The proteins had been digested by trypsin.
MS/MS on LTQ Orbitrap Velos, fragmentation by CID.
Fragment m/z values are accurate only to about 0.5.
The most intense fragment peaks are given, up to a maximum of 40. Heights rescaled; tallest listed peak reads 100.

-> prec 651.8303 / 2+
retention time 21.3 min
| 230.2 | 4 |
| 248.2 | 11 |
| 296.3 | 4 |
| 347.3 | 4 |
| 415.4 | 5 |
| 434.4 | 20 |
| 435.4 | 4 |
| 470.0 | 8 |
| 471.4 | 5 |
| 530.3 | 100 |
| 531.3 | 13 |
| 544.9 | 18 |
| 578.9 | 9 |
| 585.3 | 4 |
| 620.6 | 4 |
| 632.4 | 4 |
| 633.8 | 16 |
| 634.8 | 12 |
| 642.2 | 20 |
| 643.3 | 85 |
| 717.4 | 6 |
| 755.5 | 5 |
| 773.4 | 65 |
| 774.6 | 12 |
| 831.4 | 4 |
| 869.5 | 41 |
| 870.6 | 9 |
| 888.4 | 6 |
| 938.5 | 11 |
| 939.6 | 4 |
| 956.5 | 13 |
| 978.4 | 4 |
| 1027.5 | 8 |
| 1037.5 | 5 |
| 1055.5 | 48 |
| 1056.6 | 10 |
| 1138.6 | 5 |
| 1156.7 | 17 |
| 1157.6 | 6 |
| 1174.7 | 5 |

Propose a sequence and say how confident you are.
REEDLPESVTK
ID confidence: 99%

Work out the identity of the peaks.
* 530.3 = b4+
* 773.4 = y7+
* 1055.5 = b9+
* 869.5 = b7+
* 434.4 = y4+
* 1156.7 = b10+
* 531.3 = b4+ isotope
* 956.5 = b8+
* 774.6 = y7+ isotope
* 938.5 = b8-H2O+
* 248.2 = y2+
* 1056.6 = b9+ isotope
* 578.9 = b10++
* 870.6 = b7+ isotope
* 1027.5 = a9+
* 888.4 = y8+
* 1157.6 = b10+ isotope
* 415.4 = b3+
* 1138.6 = b10-H2O+
* 755.5 = y7-H2O+
* 1037.5 = b9-H2O+
* 230.2 = y2-H2O+
* 939.6 = b8-H2O+ isotope
* 435.4 = y4+ isotope
* 347.3 = y3+

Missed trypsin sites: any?
1 missed: after R1.

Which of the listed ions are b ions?
b3, b4, b7, b8, b9 and b10.

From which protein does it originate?
beta-glucosidase (BN1708_005852, A0A0G4MEI7), residues 612 to 622 (other genes whose proteins hold it: 4).